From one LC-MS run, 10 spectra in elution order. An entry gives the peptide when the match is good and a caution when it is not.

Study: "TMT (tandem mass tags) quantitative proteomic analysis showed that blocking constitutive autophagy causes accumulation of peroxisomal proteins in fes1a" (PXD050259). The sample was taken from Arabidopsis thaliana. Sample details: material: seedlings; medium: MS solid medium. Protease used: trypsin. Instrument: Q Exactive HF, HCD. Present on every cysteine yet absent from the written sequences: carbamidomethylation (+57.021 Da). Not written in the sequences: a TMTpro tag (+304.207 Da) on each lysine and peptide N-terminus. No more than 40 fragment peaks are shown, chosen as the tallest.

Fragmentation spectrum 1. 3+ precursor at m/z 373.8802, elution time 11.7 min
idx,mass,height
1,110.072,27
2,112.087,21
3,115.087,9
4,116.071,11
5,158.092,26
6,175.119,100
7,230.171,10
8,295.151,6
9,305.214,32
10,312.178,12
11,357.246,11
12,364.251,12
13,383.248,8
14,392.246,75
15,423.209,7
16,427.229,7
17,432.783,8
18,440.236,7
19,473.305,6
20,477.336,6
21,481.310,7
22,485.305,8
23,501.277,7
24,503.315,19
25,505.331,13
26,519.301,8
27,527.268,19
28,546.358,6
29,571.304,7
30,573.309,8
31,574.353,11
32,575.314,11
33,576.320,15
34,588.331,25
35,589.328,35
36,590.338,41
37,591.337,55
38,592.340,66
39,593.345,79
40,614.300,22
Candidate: SISSQHR via the M+1 peak
Reliability: almost certain, 99%
Not ruled out: -
PTMs: only the fixed ones; Neutral mass: 1118.619 Da (M+1 peak)
Interpreted peaks:
110.07 → immonium H
112.09 → immonium R-NH3
158.09 → y(1)-NH3
175.12 → y(1)
295.15 → y(2)-NH3
305.21 → cleaved tag
312.18 → y(2)
364.25 → a(1)
392.25 → b(1)
423.21 → y(3)-NH3
440.24 → y(3)
477.34 → a(2)
505.33 → b(2)
527.27 → y(4)
574.35 → b(3)-H2O
614.30 → y(5)

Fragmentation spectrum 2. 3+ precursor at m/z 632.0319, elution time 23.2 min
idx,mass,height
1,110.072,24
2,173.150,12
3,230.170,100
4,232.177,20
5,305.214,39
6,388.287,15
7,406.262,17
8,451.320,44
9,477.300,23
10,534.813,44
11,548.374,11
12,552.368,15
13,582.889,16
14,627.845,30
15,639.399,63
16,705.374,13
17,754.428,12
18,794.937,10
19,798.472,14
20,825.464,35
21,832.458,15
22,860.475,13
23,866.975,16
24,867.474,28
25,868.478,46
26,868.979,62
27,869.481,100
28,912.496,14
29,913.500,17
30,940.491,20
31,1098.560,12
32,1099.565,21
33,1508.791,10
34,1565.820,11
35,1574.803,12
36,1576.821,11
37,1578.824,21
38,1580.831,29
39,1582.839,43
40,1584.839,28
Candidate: TKDDADSTK via the M+1 peak
Reliability: almost certain, 99%
Not ruled out: -
PTMs: only the fixed ones; Neutral mass: 1893.074 Da (M+1 peak)
Interpreted peaks:
305.21 → cleaved tag
406.26 → b(1)
451.32 → y(1)
477.30 → b(3) 2+
534.81 → b(4) 2+
552.37 → y(2)
627.85 → b(6) 2+
639.40 → y(3)
754.43 → y(4)
825.46 → y(5)
940.49 → y(6)

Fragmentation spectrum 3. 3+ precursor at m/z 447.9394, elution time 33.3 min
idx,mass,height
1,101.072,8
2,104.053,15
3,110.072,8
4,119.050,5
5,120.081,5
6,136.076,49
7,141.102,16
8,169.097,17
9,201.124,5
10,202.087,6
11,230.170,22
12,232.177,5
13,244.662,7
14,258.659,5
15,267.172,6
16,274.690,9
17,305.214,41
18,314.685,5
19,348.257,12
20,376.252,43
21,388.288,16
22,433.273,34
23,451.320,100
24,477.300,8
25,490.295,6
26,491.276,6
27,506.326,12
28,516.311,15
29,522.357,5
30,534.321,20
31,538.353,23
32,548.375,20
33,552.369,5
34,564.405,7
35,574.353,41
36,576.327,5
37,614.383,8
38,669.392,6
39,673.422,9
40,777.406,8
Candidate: AGTQDLK via the M+1 peak
Reliability: almost certain, 98%
Not ruled out: -
PTMs: only the fixed ones; Neutral mass: 1340.796 Da (M+1 peak)
Interpreted peaks:
101.07 → immonium Q
305.21 → cleaved tag
348.26 → a(1)
376.25 → b(1)
433.27 → b(2)
451.32 → y(1)
506.33 → a(3)
516.31 → b(3)-H2O
534.32 → b(3)
564.41 → y(2)
777.41 → b(5)

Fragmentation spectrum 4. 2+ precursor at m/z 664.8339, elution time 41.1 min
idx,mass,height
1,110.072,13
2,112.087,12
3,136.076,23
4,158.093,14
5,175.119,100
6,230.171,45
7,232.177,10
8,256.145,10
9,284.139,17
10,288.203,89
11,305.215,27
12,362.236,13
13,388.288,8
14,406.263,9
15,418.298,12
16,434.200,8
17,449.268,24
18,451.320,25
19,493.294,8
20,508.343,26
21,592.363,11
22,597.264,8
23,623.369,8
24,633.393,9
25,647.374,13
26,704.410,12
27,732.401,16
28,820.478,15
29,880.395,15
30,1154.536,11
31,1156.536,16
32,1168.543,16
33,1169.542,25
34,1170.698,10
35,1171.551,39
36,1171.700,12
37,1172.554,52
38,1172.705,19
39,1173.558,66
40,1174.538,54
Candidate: GSPWYGSDR
Reliability: almost certain, 99%
Not ruled out: -
PTMs: only the fixed ones; Precursor error: +3.8 ppm; Neutral mass: 1327.653 Da
Interpreted peaks:
112.09 → immonium R-NH3
136.08 → immonium Y
158.09 → y(1)-NH3
175.12 → y(1)
305.22 → cleaved tag
362.24 → b(1)
434.20 → y(4)
449.27 → b(2)
597.26 → y(5)
704.41 → a(4)
732.40 → b(4)
880.40 → y(7)
1154.54 → b(8)

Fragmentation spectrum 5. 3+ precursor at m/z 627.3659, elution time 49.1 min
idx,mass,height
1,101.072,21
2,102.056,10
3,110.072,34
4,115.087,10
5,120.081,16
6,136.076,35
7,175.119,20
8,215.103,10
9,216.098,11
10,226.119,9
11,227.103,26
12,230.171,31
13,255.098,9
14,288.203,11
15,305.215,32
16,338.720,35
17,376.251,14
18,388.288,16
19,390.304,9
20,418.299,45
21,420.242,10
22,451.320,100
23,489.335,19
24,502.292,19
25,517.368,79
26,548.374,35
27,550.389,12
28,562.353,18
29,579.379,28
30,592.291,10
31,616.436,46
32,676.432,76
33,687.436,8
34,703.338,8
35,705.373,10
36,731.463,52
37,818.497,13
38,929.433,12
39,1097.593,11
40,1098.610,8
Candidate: LVVDSQGAEPQK via the M+1 peak
Reliability: almost certain, 99%
Not ruled out: -
PTMs: only the fixed ones; Neutral mass: 1879.076 Da (M+1 peak)
Interpreted peaks:
101.07 → immonium Q
102.06 → immonium E
215.10 → int. VD
216.10 → int. SQ
226.12 → int. PQ
227.10 → int. EP
305.22 → cleaved tag
338.72 → y(3) 2+
390.30 → a(1)
418.30 → b(1)
451.32 → y(1)
517.37 → b(2)
562.35 → y(2)-NH3
579.38 → y(2)
616.44 → b(3)
676.43 → y(3)
731.46 → b(4)
818.50 → b(5)

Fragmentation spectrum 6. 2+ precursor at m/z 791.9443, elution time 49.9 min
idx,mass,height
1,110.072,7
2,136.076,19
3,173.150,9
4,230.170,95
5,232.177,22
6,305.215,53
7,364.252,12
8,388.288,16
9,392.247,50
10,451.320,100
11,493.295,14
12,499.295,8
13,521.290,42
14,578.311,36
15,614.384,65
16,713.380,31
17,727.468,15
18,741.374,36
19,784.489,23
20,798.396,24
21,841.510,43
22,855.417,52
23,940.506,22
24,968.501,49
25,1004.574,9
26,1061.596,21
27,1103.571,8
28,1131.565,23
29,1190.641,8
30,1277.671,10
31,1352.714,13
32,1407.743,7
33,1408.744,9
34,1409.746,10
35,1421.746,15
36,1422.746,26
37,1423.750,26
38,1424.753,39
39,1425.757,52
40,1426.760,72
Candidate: SEGYGGLYK via the M+1 peak
Reliability: almost certain, 99%
Not ruled out: -
PTMs: only the fixed ones; Neutral mass: 1581.874 Da (M+1 peak)
Interpreted peaks:
136.08 → immonium Y
305.22 → cleaved tag
364.25 → a(1)
392.25 → b(1)
451.32 → y(1)
493.30 → a(2)
521.29 → b(2)
578.31 → b(3)
614.38 → y(2)
713.38 → a(4)
727.47 → y(3)
741.37 → b(4)
784.49 → y(4)
798.40 → b(5)
841.51 → y(5)
855.42 → b(6)
940.51 → a(7)
968.50 → b(7)
1004.57 → y(6)
1061.60 → y(7)
1103.57 → a(8)
1131.57 → b(8)
1190.64 → y(8)

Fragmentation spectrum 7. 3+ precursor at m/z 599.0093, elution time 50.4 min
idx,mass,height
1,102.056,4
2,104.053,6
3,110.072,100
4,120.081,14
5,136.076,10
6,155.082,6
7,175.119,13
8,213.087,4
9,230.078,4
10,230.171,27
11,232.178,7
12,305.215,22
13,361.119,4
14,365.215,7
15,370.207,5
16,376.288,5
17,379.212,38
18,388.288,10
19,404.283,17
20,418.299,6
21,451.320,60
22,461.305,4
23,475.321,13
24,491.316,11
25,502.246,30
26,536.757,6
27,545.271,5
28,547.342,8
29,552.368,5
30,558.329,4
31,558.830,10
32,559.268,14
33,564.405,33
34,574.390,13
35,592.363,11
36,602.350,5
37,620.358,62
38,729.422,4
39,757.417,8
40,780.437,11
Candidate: VSEHMDNIIK via the M+1 peak
Reliability: almost certain, 99%
Not ruled out: -
PTMs: only the fixed ones; Neutral mass: 1794.006 Da (M+1 peak)
Interpreted peaks:
102.06 → immonium E
104.05 → immonium M
110.07 → immonium H
230.08 → int. DN
305.22 → cleaved tag
361.12 → int. MDN
370.21 → b(4)-H2O 2+
376.29 → a(1)
379.21 → b(4) 2+
404.28 → b(1)
451.32 → y(1)
491.32 → b(2)
502.25 → b(6) 2+
559.27 → b(7) 2+
564.41 → y(2)
592.36 → a(3)
602.35 → b(3)-H2O
620.36 → b(3)
729.42 → a(4)
757.42 → b(4)

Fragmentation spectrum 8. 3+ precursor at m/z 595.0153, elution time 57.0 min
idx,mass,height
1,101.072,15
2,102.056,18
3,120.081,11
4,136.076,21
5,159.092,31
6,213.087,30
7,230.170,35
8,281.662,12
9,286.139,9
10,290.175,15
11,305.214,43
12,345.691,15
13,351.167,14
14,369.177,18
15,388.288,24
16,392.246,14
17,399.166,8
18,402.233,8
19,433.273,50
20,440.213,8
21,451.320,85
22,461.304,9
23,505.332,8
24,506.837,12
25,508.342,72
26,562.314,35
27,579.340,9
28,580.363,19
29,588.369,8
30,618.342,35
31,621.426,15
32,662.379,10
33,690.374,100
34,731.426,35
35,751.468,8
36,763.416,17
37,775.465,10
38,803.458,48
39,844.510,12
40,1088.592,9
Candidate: QEQLLDGVSGK via the M+1 peak
Reliability: almost certain, 99%
Not ruled out: -
PTMs: only the fixed ones; Neutral mass: 1782.024 Da (M+1 peak)
Interpreted peaks:
101.07 → immonium Q
102.06 → immonium E
286.14 → int. LDG
305.21 → cleaved tag
433.27 → b(1)
451.32 → y(1)
508.34 → y(2)
562.31 → b(2)
662.38 → a(3)
690.37 → b(3)
751.47 → y(5)
775.47 → a(4)
803.46 → b(4)
1088.59 → b(7)

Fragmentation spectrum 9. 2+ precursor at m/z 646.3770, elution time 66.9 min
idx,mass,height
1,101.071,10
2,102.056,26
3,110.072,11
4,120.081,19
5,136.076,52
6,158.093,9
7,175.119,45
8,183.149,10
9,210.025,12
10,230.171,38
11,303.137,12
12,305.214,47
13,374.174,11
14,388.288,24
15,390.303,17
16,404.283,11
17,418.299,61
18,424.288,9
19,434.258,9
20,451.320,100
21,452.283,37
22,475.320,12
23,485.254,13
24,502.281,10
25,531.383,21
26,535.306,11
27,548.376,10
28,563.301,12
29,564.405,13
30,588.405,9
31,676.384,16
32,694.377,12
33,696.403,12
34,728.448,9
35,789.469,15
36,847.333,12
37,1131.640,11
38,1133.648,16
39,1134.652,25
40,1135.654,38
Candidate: EELLPMVR via the M+1 peak
Reliability: almost certain, 98%
Not ruled out: -
PTMs: only the fixed ones; Neutral mass: 1290.739 Da (M+1 peak)
Interpreted peaks:
102.06 → immonium E
158.09 → y(1)-NH3
175.12 → y(1)
305.21 → cleaved tag
434.26 → b(1)
485.25 → y(4)-NH3
502.28 → y(4)
535.31 → a(2)
563.30 → b(2)
676.38 → b(3)
728.45 → y(6)
789.47 → b(4)

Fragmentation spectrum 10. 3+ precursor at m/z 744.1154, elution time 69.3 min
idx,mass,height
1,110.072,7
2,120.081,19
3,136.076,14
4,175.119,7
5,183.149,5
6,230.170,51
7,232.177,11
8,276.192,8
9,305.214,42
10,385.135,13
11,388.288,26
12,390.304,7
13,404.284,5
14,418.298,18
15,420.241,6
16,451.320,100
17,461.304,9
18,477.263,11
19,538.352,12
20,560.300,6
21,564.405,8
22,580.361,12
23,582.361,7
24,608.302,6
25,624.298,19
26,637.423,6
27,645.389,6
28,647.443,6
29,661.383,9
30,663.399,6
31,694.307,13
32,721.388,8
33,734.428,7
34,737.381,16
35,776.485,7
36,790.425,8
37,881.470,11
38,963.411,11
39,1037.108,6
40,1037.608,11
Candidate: IQDEISNLEKK via the M+1 peak
Reliability: more likely than not, 65%
Not ruled out: -
Neutral mass: 2229.324 Da (M+1 peak)
Interpreted peaks:
305.21 → cleaved tag
390.30 → a(1)
418.30 → b(1)
451.32 → y(1)
661.38 → b(3)
790.43 → b(4)